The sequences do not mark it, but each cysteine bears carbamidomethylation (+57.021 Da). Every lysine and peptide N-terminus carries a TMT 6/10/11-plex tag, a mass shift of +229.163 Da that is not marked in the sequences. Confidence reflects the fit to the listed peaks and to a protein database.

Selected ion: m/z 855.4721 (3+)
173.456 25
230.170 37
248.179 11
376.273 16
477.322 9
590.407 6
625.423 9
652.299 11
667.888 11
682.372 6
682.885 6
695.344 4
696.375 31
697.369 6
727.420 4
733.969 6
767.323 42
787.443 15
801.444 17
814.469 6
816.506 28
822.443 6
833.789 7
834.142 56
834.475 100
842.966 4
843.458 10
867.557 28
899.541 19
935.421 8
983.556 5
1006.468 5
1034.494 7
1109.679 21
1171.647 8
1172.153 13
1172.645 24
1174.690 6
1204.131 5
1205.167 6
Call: FCDDPAVKPIM(ox)PEITK
Confidence in the match: 0.99
Modified residues: oxidation on M11
Molecular formula: C107[13C]12H193N22[15N]3O32S2
Calculated monoisotopic mass: 2563.3999 Da
Precursor mass error: -2.1 ppm
Explained intensity: 69%
Measured neutral mass: 2563.394 Da
Peaks accounted for: 834.475: parent-CH4SO+++ M+1; 834.142: parent-CH4SO+++; 767.323: b4; 230.170: cleaved tag; 696.375: b8++; 816.506: y5; 867.557: y12-CH4SO++; 1109.679: y8-CH4SO; 899.541: y12++; 801.444: b10++; 376.273: y1; 652.299: b3; 625.423: int PAVK; 477.322: y2; 935.421: b6; 1034.494: b7; 590.407: y3

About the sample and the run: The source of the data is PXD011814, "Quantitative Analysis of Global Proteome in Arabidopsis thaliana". Source species: Arabidopsis thaliana. The protease here was trypsin. Run on Q Exactive, fragmented with HCD.